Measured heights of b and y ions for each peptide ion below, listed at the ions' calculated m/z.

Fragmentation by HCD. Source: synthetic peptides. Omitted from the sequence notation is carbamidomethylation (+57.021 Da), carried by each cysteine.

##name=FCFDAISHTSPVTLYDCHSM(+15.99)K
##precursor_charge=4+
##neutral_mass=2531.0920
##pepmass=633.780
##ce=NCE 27
|| mz || Rel. Int. || annotation ||
|| 147.1128 || 7 || y1 ||
|| 294.1482 || 2 || y2 ||
|| 308.1064 || 54 || b2 ||
|| 339.6385 || 9 || y5^2+ ||
|| 381.1802 || 5 || y3 ||
|| 397.1520 || 3 || y6^2+ ||
|| 478.6837 || 10 || y7^2+ ||
|| 489.7105 || 2 || b8^2+ ||
|| 535.2257 || 6 || y8^2+ ||
|| 564.5887 || 5 || y14^3+ ||
|| 570.2017 || 2 || b4 ||
|| 583.7504 || 5 || b10^2+ ||
|| 585.7495 || 7 || y9^2+ ||
|| 593.5994 || 4 || y15^3+ ||
|| 631.2941 || 2 || y16^3+ ||
|| 632.2768 || 3 || b11^2+ ||
|| 654.9731 || 10 || y17^3+ ||
|| 678.2698 || 5 || y5 ||
|| 681.8110 || 3 || b12^2+ ||
|| 683.8101 || 13 || y11^2+ ||
|| 693.3154 || 19 || y18^3+ ||
|| 732.3348 || 4 || b13^2+ ||
|| 742.3383 || 100 || y19^3+ ||
|| 777.8500 || 6 || y13^2+ ||
|| 793.2968 || 14 || y6 ||
|| 795.6818 || 30 || y20^3+ ||
|| 796.0027 || 42 || b20^3+ ||
|| 846.3795 || 6 || y14^2+ ||
|| 889.8954 || 10 || y15^2+ ||
|| 956.3600 || 21 || y7 ||
|| 1069.4441 || 5 || y8 ||
|| 1166.4935 || 2 || b10 ||
|| 1170.4918 || 5 || y9 ||

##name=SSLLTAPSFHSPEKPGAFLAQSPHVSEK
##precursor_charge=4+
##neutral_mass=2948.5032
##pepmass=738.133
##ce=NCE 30
|| mz || Rel. Int. || annotation ||
|| 147.1128 || 9 || y1 ||
|| 175.0713 || 24 || b2 ||
|| 276.1554 || 2 || y2 ||
|| 288.1554 || 55 || b3 ||
|| 300.1610 || 2 || y5^2+ ||
|| 348.6874 || 4 || y6^2+ ||
|| 363.1874 || 22 || y3 ||
|| 392.2034 || 1 || y7^2+ ||
|| 401.2395 || 17 || b4 ||
|| 462.2558 || 9 || y4 ||
|| 489.9245 || 4 || y14^3+ ||
|| 491.7513 || 2 || y9^2+ ||
|| 502.2871 || 9 || b5 ||
|| 573.3243 || 4 || b6 ||
|| 599.3148 || 7 || y5 ||
|| 613.3142 || 2 || b12^2+ ||
|| 621.8275 || 3 || y11^2+ ||
|| 657.3461 || 2 || y12^2+ ||
|| 677.8355 || 3 || b13^2+ ||
|| 680.3581 || 9 || b20^3+ ||
|| 682.6849 || 5 || y19^3+ ||
|| 685.8568 || 4 || y13^2+ ||
|| 696.3675 || 27 || y6 ||
|| 731.7078 || 7 || y20^3+ ||
|| 734.3832 || 39 || y14^2+ ||
|| 760.7184 || 4 || y21^3+ ||
|| 783.3995 || 19 || y7 ||
|| 784.4059 || 15 || b23^3+ ||
|| 793.0693 || 100 || y22^3+ ||
|| 798.4307 || 9 || y15^2+ ||
|| 816.7484 || 44 || y23^3+ ||
|| 850.4310 || 93 || y24^3+ ||
|| 888.1257 || 43 || y25^3+ ||
|| 911.4581 || 36 || y8 ||
|| 911.4783 || 36 || y17^2+ ||
|| 925.8203 || 12 || y26^3+ ||
|| 927.9729 || 3 || b18^2+ ||
|| 954.9943 || 14 || y18^2+ ||
|| 982.4952 || 24 || y9 ||
|| 984.5149 || 5 || b19^2+ ||
|| 1023.5238 || 8 || y19^2+ ||
|| 1095.5793 || 10 || y10 ||
|| 1189.1003 || 8 || y22^2+ ||
|| 1242.6477 || 4 || y11 ||
|| 1275.1428 || 3 || y24^2+ ||
|| 1467.7590 || 6 || y14 ||

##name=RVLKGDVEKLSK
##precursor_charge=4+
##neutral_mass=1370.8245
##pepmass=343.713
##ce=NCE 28
|| mz || Rel. Int. || annotation ||
|| 147.1128 || 35 || y1 ||
|| 174.1181 || 5 || y3^2+ ||
|| 202.1270 || 1 || y5^3+ ||
|| 234.1448 || 84 || y2 ||
|| 235.1498 || 7 || y6^3+ ||
|| 238.1656 || 6 || y4^2+ ||
|| 249.1815 || 2 || b4^2+ ||
|| 256.1768 || 76 || b2 ||
|| 277.6923 || 8 || b5^2+ ||
|| 302.6869 || 1 || y5^2+ ||
|| 335.2057 || 74 || b6^2+ ||
|| 347.2289 || 61 || y3 ||
|| 352.2211 || 30 || y6^2+ ||
|| 369.2609 || 100 || b3 ||
|| 372.8923 || 2 || y10^3+ ||
|| 380.2363 || 7 || b10^3+ ||
|| 384.7400 || 22 || b7^2+ ||
|| 409.2469 || 8 || b11^3+ ||
|| 409.7346 || 15 || y7^2+ ||
|| 438.2453 || 49 || y8^2+ ||
|| 449.2613 || 11 || b8^2+ ||
|| 475.3239 || 26 || y4 ||
|| 497.3558 || 19 || b4 ||
|| 502.2928 || 13 || y9^2+ ||
|| 513.3087 || 19 || b9^2+ ||
|| 554.3773 || 7 || b5 ||
|| 569.8508 || 3 || b10^2+ ||
|| 604.3665 || 31 || y5 ||
|| 613.3668 || 1 || b11^2+ ||
|| 669.4042 || 23 || b6 ||
|| 703.4349 || 10 || y6 ||
|| 768.4727 || 4 || b7 ||
|| 818.4618 || 1 || y7 ||
|| 875.4833 || 7 || y8 ||
|| 897.5153 || 11 || b8 ||

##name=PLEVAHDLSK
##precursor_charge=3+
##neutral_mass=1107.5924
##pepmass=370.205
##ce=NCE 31
|| mz || Rel. Int. || annotation ||
|| 147.1128 || 58 || y1 ||
|| 211.1441 || 53 || b2 ||
|| 234.1448 || 66 || y2 ||
|| 300.1610 || 52 || y5^2+ ||
|| 324.1792 || 22 || b6^2+ ||
|| 335.6796 || 27 || y6^2+ ||
|| 340.1867 || 53 || b3 ||
|| 347.2289 || 45 || y3 ||
|| 381.6927 || 100 || b7^2+ ||
|| 385.2138 || 48 || y7^2+ ||
|| 438.2347 || 12 || b8^2+ ||
|| 439.2551 || 24 || b4 ||
|| 449.7351 || 32 || y8^2+ ||
|| 462.2558 || 78 || y4 ||
|| 481.7507 || 4 || b9^2+ ||
|| 506.2771 || 38 || y9^2+ ||
|| 510.2922 || 17 || b5 ||
|| 599.3148 || 64 || y5 ||
|| 670.3519 || 95 || y6 ||
|| 762.3781 || 6 || b7 ||
|| 769.4203 || 80 || y7 ||
|| 898.4629 || 33 || y8 ||

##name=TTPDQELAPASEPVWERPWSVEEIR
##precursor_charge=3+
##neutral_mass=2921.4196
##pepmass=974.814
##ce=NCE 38
|| mz || Rel. Int. || annotation ||
|| 175.1190 || 92 || y1 ||
|| 203.1026 || 23 || b2 ||
|| 288.2030 || 7 || y2 ||
|| 417.2456 || 4 || y3 ||
|| 543.2409 || 2 || b5 ||
|| 546.2882 || 2 || y4 ||
|| 586.3146 || 56 || y9^2+ ||
|| 645.3566 || 2 || y5 ||
|| 650.8359 || 6 || y10^2+ ||
|| 672.2835 || 2 || b6 ||
|| 732.3887 || 4 || y6 ||
|| 743.8755 || 17 || y11^2+ ||
|| 793.4097 || 3 || y12^2+ ||
|| 841.9361 || 79 || y13^2+ ||
|| 906.4574 || 3 || y14^2+ ||
|| 918.4680 || 2 || y7 ||
|| 949.9734 || 10 || y15^2+ ||
|| 985.4919 || 8 || y16^2+ ||
|| 1015.5208 || 23 || y8 ||
|| 1034.0183 || 100 || y17^2+ ||
|| 1069.5369 || 35 || y18^2+ ||
|| 1171.6218 || 56 || y9 ||
|| 1190.6002 || 9 || y20^2+ ||
|| 1300.6644 || 9 || y10 ||
|| 1312.1429 || 3 || y22^2+ ||
|| 1360.6694 || 6 || y23^2+ ||
|| 1486.7438 || 9 || y11 ||
|| 1682.8649 || 8 || y13 ||

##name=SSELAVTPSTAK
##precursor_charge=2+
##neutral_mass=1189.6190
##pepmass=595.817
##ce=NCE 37
|| mz || Rel. Int. || annotation ||
|| 147.1128 || 6 || y1 ||
|| 175.0713 || 18 || b2 ||
|| 218.1499 || 8 || y2 ||
|| 304.1139 || 26 || b3 ||
|| 319.1976 || 17 || y3 ||
|| 406.2296 || 9 || y4 ||
|| 417.1980 || 6 || b4 ||
|| 488.2351 || 3 || b5 ||
|| 503.2824 || 100 || y5 ||
|| 604.3301 || 46 || y6 ||
|| 703.3985 || 30 || y7 ||
|| 774.4356 || 46 || y8 ||
|| 887.5197 || 15 || y9 ||
|| 1016.5623 || 3 || y10 ||

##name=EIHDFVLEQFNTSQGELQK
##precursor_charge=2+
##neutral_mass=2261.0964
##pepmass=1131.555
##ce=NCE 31
|| mz || Rel. Int. || annotation ||
|| 275.1714 || 16 || y2 ||
|| 380.1928 || 82 || b3 ||
|| 388.2554 || 40 || y3 ||
|| 495.2198 || 72 || b4 ||
|| 574.3195 || 57 || y5 ||
|| 642.2882 || 95 || b5 ||
|| 702.3781 || 10 || y6 ||
|| 741.3566 || 100 || b6 ||
|| 789.4101 || 31 || y7 ||
|| 854.4407 || 41 || b7 ||
|| 890.4578 || 28 || y8 ||
|| 983.4833 || 18 || b8 ||
|| 1004.5007 || 54 || y9 ||
|| 1010.4922 || 15 || y17^2+ ||
|| 1111.5419 || 14 || b9 ||
|| 1151.5691 || 36 || y10 ||
|| 1279.6277 || 35 || y11 ||
|| 1408.6703 || 16 || y12 ||
|| 1521.7544 || 35 || y13 ||
|| 1620.8228 || 13 || y14 ||

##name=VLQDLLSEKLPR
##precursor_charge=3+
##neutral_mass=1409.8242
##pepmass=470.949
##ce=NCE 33
|| mz || Rel. Int. || annotation ||
|| 175.1190 || 9 || y1 ||
|| 213.1598 || 29 || b2 ||
|| 257.1790 || 2 || y4^2+ ||
|| 272.1717 || 43 || y2 ||
|| 321.7003 || 1 || y5^2+ ||
|| 341.2183 || 2 || b3 ||
|| 365.2163 || 22 || y6^2+ ||
|| 385.2558 || 26 || y3 ||
|| 421.7584 || 24 || y7^2+ ||
|| 456.2453 || 1 || b4 ||
|| 478.3004 || 30 || y8^2+ ||
|| 513.3508 || 32 || y4 ||
|| 535.8138 || 38 || y9^2+ ||
|| 599.8431 || 51 || y10^2+ ||
|| 642.3933 || 25 || y5 ||
|| 656.3852 || 34 || y11^2+ ||
|| 729.4254 || 100 || y6 ||
|| 842.5094 || 45 || y7 ||
|| 955.5935 || 19 || y8 ||
|| 1070.6205 || 21 || y9 ||
|| 1198.6790 || 1 || y10 ||